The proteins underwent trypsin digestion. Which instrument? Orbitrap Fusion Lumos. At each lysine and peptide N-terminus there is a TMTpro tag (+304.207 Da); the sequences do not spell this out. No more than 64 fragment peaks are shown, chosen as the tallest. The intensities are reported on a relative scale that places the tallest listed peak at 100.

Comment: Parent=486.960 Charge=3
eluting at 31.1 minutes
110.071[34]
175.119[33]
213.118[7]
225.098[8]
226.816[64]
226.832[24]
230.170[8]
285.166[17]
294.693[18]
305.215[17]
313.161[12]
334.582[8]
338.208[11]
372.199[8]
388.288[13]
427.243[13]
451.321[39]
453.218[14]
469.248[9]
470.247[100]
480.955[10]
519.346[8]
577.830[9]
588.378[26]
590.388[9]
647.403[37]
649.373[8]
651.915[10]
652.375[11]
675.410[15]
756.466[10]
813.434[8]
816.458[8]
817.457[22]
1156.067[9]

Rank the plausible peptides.
LTAGHSHK
Match probability: 0.99

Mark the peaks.
451.32	y_1
588.38	y_2
294.69	y_2^2
675.41	y_3
338.21	y_3^2
519.35	b_2
590.39	b_3
647.40	b_4
427.24	b_6-18^2
480.96	precursor-18^3
110.07	imm(H)
305.22	tag ion

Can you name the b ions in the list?
b2, b3 and b4.

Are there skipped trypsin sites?
None present.

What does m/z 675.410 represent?
Assignment for m/z 675.410: y_3, i.e. the last 3 residues (SHK), charge 1+.

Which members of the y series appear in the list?
y1, y2 and y3.